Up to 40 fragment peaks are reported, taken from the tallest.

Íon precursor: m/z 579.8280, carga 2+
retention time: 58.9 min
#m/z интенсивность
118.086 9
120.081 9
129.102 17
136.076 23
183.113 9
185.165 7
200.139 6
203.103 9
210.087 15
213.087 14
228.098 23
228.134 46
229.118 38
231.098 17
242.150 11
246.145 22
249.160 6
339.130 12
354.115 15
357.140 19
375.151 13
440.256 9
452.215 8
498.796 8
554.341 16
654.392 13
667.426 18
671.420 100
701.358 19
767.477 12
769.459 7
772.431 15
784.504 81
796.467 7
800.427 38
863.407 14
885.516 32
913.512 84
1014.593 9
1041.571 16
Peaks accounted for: y1 +V = 118.09, y2 +Q = 246.15, y6 = 671.42, y7 +I = 784.50, y9 +TE = 1014.59, b4 = 375.15, b7 +IGR = 701.36, b8 +V = 800.43, b9 +I = 913.51, b10 +Q = 1041.57, y2-H2O = 228.13, y2-NH3 = 229.12, y6-NH3 = 654.39, y7-NH3 = 767.48, y9-H2O++ = 498.80, b3-H2O = 228.10, b4-H2O = 357.14, a8 = 772.43, a9 = 885.52, internal-TE-CO = 203.10, internal-TE-H2O = 213.09, internal-TE = 231.10, internal-IQ = 242.15
Leading candidate: GSTEIGRVIQV
Estimated confidence: very strong
Mods: none; Calculated mass: 1157.6404 Da; Mass error: +0.9 ppm; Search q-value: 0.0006; Organism: Homo sapiens; Measured neutral mass: 1157.641 Da

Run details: In terms of species, the sample is from Homo sapiens. Experimental condition: extract: HLA-I bound peptides (immunoprecipitation). Which protease was used? None; the peptides were measured undigested. Tandem mass spectra were obtained on Orbitrap Fusion Lumos by means of HCD fragmentation.